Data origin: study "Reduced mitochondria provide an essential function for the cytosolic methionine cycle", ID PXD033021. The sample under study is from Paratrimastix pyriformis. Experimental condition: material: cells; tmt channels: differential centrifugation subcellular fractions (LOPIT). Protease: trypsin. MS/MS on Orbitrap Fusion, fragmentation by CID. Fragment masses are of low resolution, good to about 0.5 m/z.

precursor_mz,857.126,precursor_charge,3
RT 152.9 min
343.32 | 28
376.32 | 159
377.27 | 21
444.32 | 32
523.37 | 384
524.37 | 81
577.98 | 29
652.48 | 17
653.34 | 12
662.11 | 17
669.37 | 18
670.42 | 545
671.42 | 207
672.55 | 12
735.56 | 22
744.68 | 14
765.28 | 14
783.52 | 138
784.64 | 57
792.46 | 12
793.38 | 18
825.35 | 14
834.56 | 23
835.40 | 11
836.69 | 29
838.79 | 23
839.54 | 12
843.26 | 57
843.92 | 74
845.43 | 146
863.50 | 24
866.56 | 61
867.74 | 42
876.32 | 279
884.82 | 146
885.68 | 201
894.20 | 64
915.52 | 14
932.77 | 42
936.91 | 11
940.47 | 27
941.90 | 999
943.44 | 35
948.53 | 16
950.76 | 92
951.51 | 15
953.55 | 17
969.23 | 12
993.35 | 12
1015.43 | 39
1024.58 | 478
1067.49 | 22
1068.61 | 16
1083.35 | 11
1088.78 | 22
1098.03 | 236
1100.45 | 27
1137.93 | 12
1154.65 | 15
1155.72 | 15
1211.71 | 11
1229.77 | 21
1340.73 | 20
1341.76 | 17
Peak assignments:
| m/z | ion |
|---|---|
| 343.32 | b1 |
| 376.32 | y1 |
| 377.27 | y1 13C |
| 444.32 | b2 |
| 523.37 | y2 |
| 524.37 | y2 13C |
| 577.98 | b9++ |
| 670.42 | y3 or b4 |
| 735.56 | b11++ |
| 783.52 | y4 |
| 784.64 | y4 13C |
| 834.56 | b13-H2O++ |
| 884.82 | b14-H2O++ |
| 894.20 | b14++ |
| 950.76 | y14++ or b15++ |
| 1067.49 | b8 |
| 1068.61 | b8 13C |
| 1088.78 | b17-H2O++ |
| 1098.03 | b17++ |
| 1154.65 | b9 |
| 1229.77 | y8 |
| 1340.73 | b10 |
| 1341.76 | b10 13C |
Ranked matches: {"(tmt)-LTPEPVSNSWEDTTLFFK(tmt)": 0.99}
Mods: a TMT 6/10/11-plex tag on the N-terminus and a TMT 6/10/11-plex tag on K18; From protein: DOMON domain-containing protein (PAPYR_83, A0ABQ8UWN4); Residues: 174-191; Protein's organism: Paratrimastix pyriformis; Order taken from the database: P3-N8, D12-T14, L15-F16